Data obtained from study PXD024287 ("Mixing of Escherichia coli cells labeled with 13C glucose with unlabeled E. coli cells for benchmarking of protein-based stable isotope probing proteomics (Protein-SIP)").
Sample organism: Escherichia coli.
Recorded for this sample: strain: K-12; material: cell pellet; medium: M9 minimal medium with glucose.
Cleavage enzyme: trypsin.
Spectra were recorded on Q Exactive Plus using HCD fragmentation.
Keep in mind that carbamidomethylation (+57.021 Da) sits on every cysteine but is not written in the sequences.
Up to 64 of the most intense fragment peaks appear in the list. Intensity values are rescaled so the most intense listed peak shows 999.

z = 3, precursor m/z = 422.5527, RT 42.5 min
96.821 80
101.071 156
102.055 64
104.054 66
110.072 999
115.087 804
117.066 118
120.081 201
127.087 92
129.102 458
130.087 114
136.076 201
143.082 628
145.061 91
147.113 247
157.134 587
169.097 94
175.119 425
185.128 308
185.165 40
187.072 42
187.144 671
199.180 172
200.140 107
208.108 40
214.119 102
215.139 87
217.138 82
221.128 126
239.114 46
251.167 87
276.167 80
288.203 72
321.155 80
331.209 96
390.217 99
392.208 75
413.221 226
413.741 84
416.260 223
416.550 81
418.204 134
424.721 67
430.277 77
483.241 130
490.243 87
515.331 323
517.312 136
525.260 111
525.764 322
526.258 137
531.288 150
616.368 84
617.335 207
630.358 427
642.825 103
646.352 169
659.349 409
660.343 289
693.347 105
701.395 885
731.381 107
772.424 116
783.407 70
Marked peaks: 101.071: immonium Q; 102.055: immonium E; 104.054: immonium M; 110.072: immonium H; 175.119: y1; 239.114: b2; 276.167: y2; 392.208: y6 2+; 416.550: prec-H2O 3+; 483.241: b4; 517.312: y4; 646.352: y5; 783.407: y6
Possible peptides:
* HTMIHEQITR | high, 99%
Formula: C53H88N18O16S
Explained intensity: 19%
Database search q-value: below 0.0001
Protein match: Citrate synthase (gltA, P0ABH7)
Neutral mass: 1264.636 Da
Order taken from the database: H1-T2, M3-I4, Q7-I8
Looks chimeric with: AAADVQLR [z=2] - 143.082: b2; 214.119: b3; 288.203: y2; 416.260: y3; 515.331: y4; 630.358: y5; 701.395: y6